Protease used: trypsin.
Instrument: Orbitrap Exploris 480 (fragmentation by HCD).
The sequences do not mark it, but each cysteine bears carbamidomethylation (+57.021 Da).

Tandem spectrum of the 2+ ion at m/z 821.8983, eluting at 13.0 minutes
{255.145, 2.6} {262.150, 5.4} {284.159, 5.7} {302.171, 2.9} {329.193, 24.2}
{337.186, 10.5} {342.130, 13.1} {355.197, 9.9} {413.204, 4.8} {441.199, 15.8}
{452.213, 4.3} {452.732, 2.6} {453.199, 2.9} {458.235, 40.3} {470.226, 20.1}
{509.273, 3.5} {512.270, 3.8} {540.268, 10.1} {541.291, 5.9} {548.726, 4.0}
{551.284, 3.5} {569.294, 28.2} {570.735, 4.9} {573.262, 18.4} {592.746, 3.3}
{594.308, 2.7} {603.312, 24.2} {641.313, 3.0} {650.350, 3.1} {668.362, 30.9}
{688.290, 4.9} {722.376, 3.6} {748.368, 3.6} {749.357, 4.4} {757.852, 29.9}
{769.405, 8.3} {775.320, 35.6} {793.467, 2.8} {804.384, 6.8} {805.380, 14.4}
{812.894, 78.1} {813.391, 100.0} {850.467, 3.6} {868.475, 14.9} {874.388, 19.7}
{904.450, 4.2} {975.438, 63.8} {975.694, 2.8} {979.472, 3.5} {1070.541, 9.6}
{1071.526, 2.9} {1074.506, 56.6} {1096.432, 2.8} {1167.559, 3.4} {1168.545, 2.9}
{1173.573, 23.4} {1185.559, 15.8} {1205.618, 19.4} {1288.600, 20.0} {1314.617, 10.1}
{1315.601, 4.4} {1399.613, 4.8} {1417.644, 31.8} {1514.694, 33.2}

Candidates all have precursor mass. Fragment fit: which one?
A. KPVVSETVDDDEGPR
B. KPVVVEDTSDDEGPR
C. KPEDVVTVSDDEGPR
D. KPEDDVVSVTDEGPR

Option C: KPEDVVTVSDDEGPR. In terms of matched b and y ions, the counts are 10 for A, 12 for B, 22 for C and 13 for D.

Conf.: 0.99
Assigned peaks: 255.15 (y2-NH3); 329.19 (y3); 337.19 (b3-H2O); 342.13 (internal-PED); 355.20 (b3); 441.20 (internal-PEDV); 452.21 (b4-H2O); 453.20 (b4-NH3); 458.24 (y4); 470.23 (b4); 540.27 (internal-PEDVV); 551.28 (b5-H2O); 569.29 (b5); 573.26 (y5); 641.31 (internal-PEDVVT); 650.35 (b6-H2O); 668.36 (b6); 688.29 (y6); 757.85 (y14^2+); 769.41 (b7); 775.32 (y7); 812.89 (precursor-H2O^2+); 813.39 (precursor-NH3^2+); 850.47 (b8-H2O); 868.48 (b8); 874.39 (y8); 975.44 (y9); 1070.54 (b10); 1074.51 (y10); 1167.56 (b11-H2O); 1168.55 (b11-NH3); 1173.57 (y11); 1185.56 (b11); 1288.60 (y12); 1314.62 (b12); 1417.64 (y13); 1514.69 (y14)